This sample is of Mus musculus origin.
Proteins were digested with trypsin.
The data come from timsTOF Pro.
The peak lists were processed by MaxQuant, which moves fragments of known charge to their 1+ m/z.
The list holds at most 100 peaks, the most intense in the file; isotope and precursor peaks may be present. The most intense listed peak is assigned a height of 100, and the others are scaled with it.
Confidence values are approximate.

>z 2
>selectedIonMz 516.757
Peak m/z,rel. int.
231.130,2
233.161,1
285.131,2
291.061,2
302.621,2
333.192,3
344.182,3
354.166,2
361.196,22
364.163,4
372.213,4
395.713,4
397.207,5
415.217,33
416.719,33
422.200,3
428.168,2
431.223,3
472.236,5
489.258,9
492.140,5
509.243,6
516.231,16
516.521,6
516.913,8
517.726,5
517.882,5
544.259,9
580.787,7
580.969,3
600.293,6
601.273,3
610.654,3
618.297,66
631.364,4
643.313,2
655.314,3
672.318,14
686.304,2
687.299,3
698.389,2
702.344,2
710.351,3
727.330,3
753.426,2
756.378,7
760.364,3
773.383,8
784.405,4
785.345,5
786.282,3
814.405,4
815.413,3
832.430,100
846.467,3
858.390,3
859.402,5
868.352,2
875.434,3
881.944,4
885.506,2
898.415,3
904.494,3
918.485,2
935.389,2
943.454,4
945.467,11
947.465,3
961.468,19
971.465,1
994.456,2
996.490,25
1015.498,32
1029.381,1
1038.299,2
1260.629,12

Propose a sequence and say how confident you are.
AEK[hydroxyisobutyryl]EQWR
Conf.: 90%

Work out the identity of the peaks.
832.43 = y5, 618.30 = y4, 415.22 = b3, 416.72 = y5^2+, 361.20 = y2, 961.47 = y6, 672.32 = b5, 544.26 = b4, 489.26 = y3, 600.29 = y4-H2O, 472.24 = internal-K[hydroxyisobutyryl]EQ, 397.21 = b3-H2O, 943.45 = y6-H2O, 858.39 = b6, 344.18 = internal-EK[hydroxyisobutyryl], 601.27 = y4-NH3